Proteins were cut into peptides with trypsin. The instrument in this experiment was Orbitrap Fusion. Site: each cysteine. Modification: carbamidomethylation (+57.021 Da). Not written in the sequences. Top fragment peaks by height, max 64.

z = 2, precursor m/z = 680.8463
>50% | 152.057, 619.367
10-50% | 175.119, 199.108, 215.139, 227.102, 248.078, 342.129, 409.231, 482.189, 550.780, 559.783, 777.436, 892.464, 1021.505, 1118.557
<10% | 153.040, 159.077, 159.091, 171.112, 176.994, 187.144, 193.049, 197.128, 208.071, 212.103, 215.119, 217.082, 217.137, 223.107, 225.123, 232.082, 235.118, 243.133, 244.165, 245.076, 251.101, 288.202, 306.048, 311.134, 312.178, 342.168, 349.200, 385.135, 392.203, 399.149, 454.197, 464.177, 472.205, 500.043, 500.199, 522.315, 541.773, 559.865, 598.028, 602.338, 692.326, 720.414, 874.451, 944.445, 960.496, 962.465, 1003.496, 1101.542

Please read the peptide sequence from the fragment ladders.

Precursor m/z 680.8463, charge 2+, neutral mass 1359.678 Da.

We read the y series from the C-terminus, starting from water plus a proton (19.018):
y1 175.119: +156.101 = R
y2 312.178: +137.059 = H
y3 409.231: +97.053 = P
y4 522.315: +113.084 = L/I
y5 619.367: +97.052 = P
y6 720.414: +101.047 = T
y7 777.436: +57.022 = G
y8 892.464: +115.028 = D
y9 1021.505: +129.041 = E
y10 1118.557: +97.052 = P
Beyond the last y ion, up to the whole peptide (MH+): 242.13 = a gap, perhaps E + L/I, or K + N

These steps get as far as [242.13 Da]PEDGTPLPHR, leaving the gaps open. L is written for L/I.

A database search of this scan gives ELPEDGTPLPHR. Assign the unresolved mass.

Gap 242.13 -> EL (242.127)
Whole peptide: calculated 1359.678 Da, measured 1359.678.

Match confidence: 0.99
Assignments: internal-GT 159.077; internal-TP-CO 171.112; y1 175.119; internal-TP 199.108; a2 215.139; internal-ED-CO 217.082; b2-H2O 225.123; internal-PE 227.102; internal-PH 235.118; b2 243.133; internal-ED 245.076; y2 312.178; internal-PED 342.129; y3-NH3 392.203; internal-PEDG 399.149; y3 409.231; internal-PEDGT 500.199; y4 522.315; y10-H2O++ 550.780; y10++ 559.783; y5-NH3 602.338; y5 619.367; y6 720.414; y7 777.436; y8-H2O 874.451; y8 892.464; y9-H2O 1003.496; y9 1021.505; y10 1118.557